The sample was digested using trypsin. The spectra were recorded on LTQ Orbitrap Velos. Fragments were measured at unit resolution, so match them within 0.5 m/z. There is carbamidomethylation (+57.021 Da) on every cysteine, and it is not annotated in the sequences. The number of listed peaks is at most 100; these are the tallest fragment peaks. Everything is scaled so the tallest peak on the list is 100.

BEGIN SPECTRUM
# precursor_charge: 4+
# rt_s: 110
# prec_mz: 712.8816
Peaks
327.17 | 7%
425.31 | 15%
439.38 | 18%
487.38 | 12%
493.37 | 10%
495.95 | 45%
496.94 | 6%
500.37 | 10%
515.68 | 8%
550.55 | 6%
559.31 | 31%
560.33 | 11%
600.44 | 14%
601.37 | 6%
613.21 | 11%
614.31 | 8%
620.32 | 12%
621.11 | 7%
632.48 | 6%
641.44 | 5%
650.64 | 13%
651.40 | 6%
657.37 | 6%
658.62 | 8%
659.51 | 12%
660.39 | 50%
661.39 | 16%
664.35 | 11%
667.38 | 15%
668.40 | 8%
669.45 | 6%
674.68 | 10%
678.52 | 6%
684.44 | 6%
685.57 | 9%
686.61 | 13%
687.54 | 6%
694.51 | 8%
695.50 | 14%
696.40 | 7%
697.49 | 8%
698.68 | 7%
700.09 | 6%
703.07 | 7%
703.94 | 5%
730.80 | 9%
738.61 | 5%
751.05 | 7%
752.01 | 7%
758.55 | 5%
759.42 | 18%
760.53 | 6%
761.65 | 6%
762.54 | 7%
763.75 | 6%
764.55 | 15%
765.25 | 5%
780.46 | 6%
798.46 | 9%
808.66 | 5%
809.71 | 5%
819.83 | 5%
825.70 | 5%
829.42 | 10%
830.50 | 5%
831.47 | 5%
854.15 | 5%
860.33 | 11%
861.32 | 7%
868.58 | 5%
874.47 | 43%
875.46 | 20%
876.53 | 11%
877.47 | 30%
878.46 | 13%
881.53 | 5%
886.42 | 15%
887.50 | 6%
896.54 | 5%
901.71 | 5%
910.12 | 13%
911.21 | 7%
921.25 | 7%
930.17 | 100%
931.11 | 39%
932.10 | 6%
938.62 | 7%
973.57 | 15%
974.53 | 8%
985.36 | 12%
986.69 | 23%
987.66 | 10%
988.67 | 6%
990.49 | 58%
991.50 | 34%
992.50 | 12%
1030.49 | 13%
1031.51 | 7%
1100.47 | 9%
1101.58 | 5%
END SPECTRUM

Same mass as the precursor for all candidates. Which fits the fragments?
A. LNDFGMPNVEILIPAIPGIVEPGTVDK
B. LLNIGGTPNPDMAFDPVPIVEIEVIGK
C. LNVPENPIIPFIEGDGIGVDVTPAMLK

Answer: C, LNVPENPIIPFIEGDGIGVDVTPAMLK. Number of matched b and y ions: 6 for A, 6 for B and 20 for C.

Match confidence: confident
Identified fragments: 559.31 y(5), 660.39 y(6), 759.42 y(7), 874.47 y(8), 973.57 y(9), 487.38 y(9)++, 1030.49 y(10), 881.53 y(17)++, 930.17 y(18)++, 986.69 y(19)++, 327.17 b(3), 667.38 b(6), 877.47 b(8), 990.49 b(9), 495.95 b(9)++, 910.12 b(17)++, 560.33 y(5) M+1, 661.39 y(6) M+1, 668.40 b(6) M+1, 760.53 y(7) M+1, 875.46 y(8) M+1, 878.46 b(8) M+1, 974.53 y(9) M+1, 991.50 b(9) M+1, 1031.51 y(10) M+1